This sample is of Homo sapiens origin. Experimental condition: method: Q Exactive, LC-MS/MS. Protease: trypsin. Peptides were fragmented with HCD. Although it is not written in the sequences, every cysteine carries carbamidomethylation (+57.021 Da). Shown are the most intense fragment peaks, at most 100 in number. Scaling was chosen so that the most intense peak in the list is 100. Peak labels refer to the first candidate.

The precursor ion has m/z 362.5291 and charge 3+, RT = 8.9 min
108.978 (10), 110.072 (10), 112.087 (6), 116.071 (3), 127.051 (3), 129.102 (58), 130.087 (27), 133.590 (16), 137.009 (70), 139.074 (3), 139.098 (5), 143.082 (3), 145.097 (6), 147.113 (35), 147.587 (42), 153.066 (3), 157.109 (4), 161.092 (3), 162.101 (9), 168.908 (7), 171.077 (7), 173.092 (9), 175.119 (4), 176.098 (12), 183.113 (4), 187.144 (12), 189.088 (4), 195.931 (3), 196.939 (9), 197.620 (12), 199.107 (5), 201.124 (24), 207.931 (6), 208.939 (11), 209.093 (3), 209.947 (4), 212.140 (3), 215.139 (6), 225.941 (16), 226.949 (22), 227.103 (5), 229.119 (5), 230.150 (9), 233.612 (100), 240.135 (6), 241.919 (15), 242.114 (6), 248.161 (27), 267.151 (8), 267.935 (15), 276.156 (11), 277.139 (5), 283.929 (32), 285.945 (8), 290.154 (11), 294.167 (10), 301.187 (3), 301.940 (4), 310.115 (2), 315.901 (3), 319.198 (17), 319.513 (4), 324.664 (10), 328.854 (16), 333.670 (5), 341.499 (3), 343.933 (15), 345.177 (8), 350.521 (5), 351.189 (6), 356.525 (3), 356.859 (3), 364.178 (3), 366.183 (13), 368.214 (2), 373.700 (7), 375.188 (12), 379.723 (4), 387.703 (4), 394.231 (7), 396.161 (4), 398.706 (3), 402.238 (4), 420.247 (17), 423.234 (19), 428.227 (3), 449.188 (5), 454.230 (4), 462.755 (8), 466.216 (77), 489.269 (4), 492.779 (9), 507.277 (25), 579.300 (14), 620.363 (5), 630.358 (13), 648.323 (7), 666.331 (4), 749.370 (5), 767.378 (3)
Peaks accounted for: 147.113 -> y1 +K; 248.161 -> y2 +T; 319.198 -> y3 +A; 420.247 -> y4 +T; 507.277 -> y5 +S; 620.363 -> y6 +L; 294.167 -> b2 +RH; 147.587 -> b2++; 351.189 -> b3 +G; 176.098 -> b3++; 466.216 -> b4 +D; 233.612 -> b4++; 579.300 -> b5 +L; 290.154 -> b5++; 666.331 -> b6 +S; 333.670 -> b6++; 767.378 -> b7 +T; 129.102 -> y1-H2O; 130.087 -> y1-NH3; 230.150 -> y2-H2O; 116.071 -> y2-NH3++; 301.187 -> y3-H2O; 402.238 -> y4-H2O; 489.269 -> y5-H2O; 387.703 -> y8-H2O++; 276.156 -> b2-H2O; 277.139 -> b2-NH3; 139.074 -> b2-NH3++; 449.188 -> b4-NH3; 648.323 -> b6-H2O; 324.664 -> b6-H2O++; 749.370 -> b7-H2O; 375.188 -> b7-H2O++; 356.525 -> parent-H2O+++; 145.097 -> internal-TA-CO; 161.092 -> internal-ST-CO; 171.077 -> internal-ST-H2O; 173.092 -> internal-TA; 183.113 -> internal-LS-H2O; 189.088 -> internal-ST; 201.124 -> internal-LS; 229.119 -> internal-DL; 310.115 -> internal-HGD; 110.072 -> immonium H; 112.087 -> immonium R-NH3; 356.859 -> parent-H2O+++ iso1
Assignment: RHGDLSTATK
Probability correct: 0.99
Formula: C44H76N16O16 | Backbone bonds with an ion: 8 of 9 | Neutral mass: 1084.565 Da